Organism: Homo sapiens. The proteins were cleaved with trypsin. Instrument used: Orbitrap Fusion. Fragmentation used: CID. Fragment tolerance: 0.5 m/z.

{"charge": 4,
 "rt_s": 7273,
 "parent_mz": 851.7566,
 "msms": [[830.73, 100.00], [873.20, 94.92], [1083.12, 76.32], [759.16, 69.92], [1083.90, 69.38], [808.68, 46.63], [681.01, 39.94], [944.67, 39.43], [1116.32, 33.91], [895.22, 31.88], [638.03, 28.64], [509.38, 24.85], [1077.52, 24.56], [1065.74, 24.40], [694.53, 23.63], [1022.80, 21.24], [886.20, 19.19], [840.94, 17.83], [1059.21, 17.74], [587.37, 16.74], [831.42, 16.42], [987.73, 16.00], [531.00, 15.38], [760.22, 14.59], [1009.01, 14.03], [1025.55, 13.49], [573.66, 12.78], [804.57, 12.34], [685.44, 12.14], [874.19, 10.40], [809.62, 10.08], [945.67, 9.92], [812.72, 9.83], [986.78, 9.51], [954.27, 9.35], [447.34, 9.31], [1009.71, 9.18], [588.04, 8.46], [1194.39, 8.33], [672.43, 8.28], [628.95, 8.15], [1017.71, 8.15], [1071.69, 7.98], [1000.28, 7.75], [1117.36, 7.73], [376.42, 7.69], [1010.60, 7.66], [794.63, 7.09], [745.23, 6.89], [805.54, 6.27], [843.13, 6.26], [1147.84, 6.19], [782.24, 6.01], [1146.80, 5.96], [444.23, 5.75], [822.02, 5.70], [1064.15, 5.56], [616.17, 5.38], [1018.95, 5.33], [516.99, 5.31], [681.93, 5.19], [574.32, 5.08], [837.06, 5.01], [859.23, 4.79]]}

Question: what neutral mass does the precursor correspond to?
3402.997 Da, obtained as 4 × (m/z − 1.00728).

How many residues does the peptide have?
The peptide has 23 residues.

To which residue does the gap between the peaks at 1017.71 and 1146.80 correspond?
A difference of 129.09 is observed; it matches glutamate (E), residue mass 129.04.

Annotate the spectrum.
830.73 (y11²⁺), 873.20 (b12²⁺), 759.16 (b10²⁺), 808.68 (b11²⁺), 681.01 (y8²⁺), 944.67 (y13²⁺), 1116.32 (y16²⁺), 895.22 (y12²⁺), 638.03 (b8²⁺), 509.38 (y5²⁺), 1065.74 (y15²⁺), 694.53 (b9²⁺), 1022.80 (b15²⁺), 886.20 (y12-H2O²⁺), 587.37 (b7²⁺), 987.73 (y21³⁺), 531.00 (b6²⁺), 1009.01 (y14²⁺), 1025.55 (y22³⁺), 804.57 (y3), 986.78 (b21³⁺), 954.27 (y20³⁺), 447.34 (y2), 1194.39 (b18²⁺), 1017.71 (y5), 376.42 (y1), 805.54 (y3 13C), 1146.80 (y6), 444.23 (b2), 1064.15 (b16-H2O²⁺)

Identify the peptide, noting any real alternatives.
[+229.1629]-TLTGK[+229.1629]TITLEVEPSDTIENVK[+229.1629]AK[+229.1629]
Confidence in the match: very high

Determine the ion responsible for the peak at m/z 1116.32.
What appears at m/z 1116.32 is y16²⁺, namely the last 16 residues (TLEVEPSDTIENVKAK), charge 2+.

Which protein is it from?
Ubiquitin-ribosomal protein eL40 fusion protein (UBA52, P62987), residues 7 to 29; number of other genes with the same peptide: 3.